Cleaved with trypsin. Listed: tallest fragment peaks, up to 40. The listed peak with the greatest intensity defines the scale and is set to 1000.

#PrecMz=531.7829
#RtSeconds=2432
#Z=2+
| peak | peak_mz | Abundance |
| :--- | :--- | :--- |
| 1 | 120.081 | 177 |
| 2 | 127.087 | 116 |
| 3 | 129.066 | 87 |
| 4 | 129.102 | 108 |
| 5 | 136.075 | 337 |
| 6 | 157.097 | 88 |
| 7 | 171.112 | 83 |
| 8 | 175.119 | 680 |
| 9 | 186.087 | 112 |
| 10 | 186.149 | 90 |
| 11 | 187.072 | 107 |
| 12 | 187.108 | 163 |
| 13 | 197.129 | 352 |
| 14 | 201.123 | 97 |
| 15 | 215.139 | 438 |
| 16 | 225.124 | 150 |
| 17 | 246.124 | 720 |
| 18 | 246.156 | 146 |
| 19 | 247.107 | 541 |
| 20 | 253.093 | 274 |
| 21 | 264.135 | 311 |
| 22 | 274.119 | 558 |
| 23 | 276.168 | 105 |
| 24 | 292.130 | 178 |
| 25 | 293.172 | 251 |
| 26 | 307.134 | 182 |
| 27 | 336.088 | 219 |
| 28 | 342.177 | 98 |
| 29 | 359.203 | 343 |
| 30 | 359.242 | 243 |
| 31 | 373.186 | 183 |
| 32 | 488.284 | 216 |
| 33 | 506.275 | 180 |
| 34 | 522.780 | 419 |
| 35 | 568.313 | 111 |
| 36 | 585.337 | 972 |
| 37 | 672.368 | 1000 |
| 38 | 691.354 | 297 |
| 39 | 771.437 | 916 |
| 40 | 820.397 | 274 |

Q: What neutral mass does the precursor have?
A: (m/z − 1.00728) × 2 = 1061.551 Da.

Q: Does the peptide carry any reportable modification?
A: Modifications to report: none.

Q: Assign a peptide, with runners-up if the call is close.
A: QYVSPELAR [firm, 99%]

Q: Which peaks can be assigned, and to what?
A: y1 = 175.119 | y2 = 246.156 | y3 = 359.242 | y4 = 488.284 | y5 = 585.337 | y5++ = 293.172 | y6 = 672.368 | y7 = 771.437 | b2 = 292.130 | y5-NH3 = 568.313 | b2-H2O = 274.119 | b3-H2O = 373.186 | a2 = 264.135 | parent-H2O++ = 522.780 | internal VS = 187.108 | imm. Y = 136.075